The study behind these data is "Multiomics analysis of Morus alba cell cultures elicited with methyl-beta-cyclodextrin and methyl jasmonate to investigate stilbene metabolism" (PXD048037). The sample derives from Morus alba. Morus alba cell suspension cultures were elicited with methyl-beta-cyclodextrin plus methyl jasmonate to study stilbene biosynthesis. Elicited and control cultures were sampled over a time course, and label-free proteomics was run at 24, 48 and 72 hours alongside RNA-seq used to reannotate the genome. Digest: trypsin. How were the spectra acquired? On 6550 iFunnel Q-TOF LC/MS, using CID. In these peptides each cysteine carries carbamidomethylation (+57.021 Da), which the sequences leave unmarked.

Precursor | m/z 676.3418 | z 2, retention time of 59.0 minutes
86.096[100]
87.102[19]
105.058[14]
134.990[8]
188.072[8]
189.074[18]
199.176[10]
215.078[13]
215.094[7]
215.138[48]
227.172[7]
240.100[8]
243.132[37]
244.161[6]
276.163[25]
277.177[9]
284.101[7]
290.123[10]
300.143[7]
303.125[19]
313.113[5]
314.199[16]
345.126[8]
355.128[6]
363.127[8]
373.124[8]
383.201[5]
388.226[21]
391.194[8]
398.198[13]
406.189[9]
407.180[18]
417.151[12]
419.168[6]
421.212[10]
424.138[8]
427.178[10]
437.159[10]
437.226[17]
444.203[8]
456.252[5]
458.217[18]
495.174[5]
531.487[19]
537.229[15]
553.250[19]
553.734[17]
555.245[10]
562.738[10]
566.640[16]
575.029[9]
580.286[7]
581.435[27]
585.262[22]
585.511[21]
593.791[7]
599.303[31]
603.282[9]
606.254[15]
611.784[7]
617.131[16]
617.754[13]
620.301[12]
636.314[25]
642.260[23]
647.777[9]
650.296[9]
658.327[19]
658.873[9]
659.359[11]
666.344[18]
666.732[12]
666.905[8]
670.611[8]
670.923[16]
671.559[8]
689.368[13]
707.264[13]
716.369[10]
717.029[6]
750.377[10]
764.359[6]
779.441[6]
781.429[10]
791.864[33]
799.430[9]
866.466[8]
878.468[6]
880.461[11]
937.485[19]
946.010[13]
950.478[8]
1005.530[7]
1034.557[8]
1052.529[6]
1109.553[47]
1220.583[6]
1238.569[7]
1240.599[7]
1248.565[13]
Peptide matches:
  LEGDASLLFGSDK, 99%
PTMs: none | Calculated monoisotopic mass: 1350.6667 Da | Error: +1.7 ppm | Backbone bonds with an ion: 9 of 12 | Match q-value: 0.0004 | Protein match: Polygalacturonase inhibitor (L484_028061, W9SWB8) | Protein positions: 227-239
Peak labels:
- immonium L/I, 86.096
- a2, 215.138
- y11, 1109.553
- b2, 243.132
- y9, 937.485
- y6, 666.344
- b6-H2O, 555.245
- y4, 406.189
- b8, 799.430
- y8, 866.466
- y12, 1238.569
- y10, 1052.529
- y12-H2O, 1220.583
- y7, 779.441